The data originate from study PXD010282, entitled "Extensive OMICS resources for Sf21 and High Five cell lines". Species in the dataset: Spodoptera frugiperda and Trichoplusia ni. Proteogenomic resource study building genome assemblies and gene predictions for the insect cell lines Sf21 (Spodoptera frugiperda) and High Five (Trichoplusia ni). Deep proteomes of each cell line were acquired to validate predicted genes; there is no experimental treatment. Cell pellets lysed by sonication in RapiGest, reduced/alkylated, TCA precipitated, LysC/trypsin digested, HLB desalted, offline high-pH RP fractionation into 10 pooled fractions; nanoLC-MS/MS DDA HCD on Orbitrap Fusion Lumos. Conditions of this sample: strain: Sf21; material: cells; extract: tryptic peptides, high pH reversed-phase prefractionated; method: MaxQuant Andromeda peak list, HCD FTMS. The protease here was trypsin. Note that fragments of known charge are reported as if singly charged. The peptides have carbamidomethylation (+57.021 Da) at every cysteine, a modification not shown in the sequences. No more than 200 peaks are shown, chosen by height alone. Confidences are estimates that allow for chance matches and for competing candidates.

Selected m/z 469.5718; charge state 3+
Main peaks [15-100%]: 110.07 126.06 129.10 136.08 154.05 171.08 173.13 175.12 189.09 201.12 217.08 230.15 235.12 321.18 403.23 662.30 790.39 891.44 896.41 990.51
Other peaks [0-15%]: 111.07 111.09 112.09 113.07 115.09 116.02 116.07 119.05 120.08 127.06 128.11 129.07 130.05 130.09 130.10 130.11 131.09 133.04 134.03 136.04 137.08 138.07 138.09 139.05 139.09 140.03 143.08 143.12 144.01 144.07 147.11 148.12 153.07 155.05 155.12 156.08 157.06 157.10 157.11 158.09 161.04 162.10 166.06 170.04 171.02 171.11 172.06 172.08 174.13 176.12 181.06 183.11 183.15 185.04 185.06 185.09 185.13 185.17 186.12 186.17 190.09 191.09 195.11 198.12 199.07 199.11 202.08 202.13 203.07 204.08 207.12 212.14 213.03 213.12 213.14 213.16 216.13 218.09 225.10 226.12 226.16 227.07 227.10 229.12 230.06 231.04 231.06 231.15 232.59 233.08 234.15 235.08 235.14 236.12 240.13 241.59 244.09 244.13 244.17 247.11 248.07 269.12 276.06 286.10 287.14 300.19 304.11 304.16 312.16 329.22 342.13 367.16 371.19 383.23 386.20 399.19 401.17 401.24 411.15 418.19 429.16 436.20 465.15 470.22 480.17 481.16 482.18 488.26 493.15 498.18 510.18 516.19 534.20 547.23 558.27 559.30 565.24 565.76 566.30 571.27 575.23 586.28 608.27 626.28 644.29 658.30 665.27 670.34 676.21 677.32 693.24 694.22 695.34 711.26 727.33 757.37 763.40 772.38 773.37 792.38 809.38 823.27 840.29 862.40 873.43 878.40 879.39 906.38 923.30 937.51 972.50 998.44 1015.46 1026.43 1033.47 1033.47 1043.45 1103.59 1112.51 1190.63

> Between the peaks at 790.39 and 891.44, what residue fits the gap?
The distance between the peaks is 101.05, which fits the residue mass of threonine (T), 101.05.

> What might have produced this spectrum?
SESIVTKPEDSSK (99%)

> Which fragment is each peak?
662.30 (y6) | 189.09 (a2) | 173.13 (int(SI-CO)) | 129.10 (y1-H2O) | 217.08 (b2) | 201.12 (int(SI)) | 891.44 (y8) | 990.51 (y9) | 790.39 (y7) | 230.15 (int(TK)) | 321.18 (y3) | 286.10 (b3-H2O) | 436.20 (y4) | 147.11 (y1) | 644.29 (y6-H2O) | 342.13 (int(PED)) | 130.09 (y1-NH3) | 304.11 (b3) | 185.06 (int(DS-H2O)) | 185.17 (int(IV-CO)) | 565.24 (y5) | 212.14 (int(TK-H2O)) | 429.16 (int(PEDS)) | 190.09 (a2 M+1) | 199.07 (b2-H2O) | 234.15 (y2) | 227.10 (int(PE)) | 300.19 (int(SIV)) | 174.13 (int(SI-CO) M+1) | 972.50 (y9-H2O) | 202.13 (int(SI) M+1) | 1190.63 (y11) | 772.38 (y7-H2O) | 218.09 (b2 M+1) | 547.23 (y5-H2O) | 516.19 (int(PEDSS)) | 199.11 (int(PE-CO)) | 213.16 (int(IV)) | 873.43 (y8-H2O) | 401.24 (int(SIVT)) | 1103.59 (y10) | 231.15 (int(TK) M+1) | 773.37 (y7-NH3) | 418.19 (y4-H2O) | 470.22 (int(KPED)) | 399.19 (b4-H2O) | 216.13 (y2-H2O) | 183.11 (int(SI-H2O)) | 329.22 (int(VTK)) | 226.16 (int(KP)) | 148.12 (y1 M+1) | 131.09 (y1-NH3 M+1) | 186.17 (int(IV-CO) M+1) | 191.09 (a2 M+2) | 203.07 (int(DS)) | 213.14 (int(TK-H2O) M+1)

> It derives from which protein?
Mitochondrial proton/calcium exchanger protein (LOC118276261, A0A2H1VBJ8, Spodoptera frugiperda), residues 741 to 753.

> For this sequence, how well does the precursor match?
Computed m/z 469.5718, giving -0.1 ppm error.

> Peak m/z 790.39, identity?
You are looking at y7 at m/z 790.39, which corresponds to the last 7 residues (KPEDSSK), charge 1+.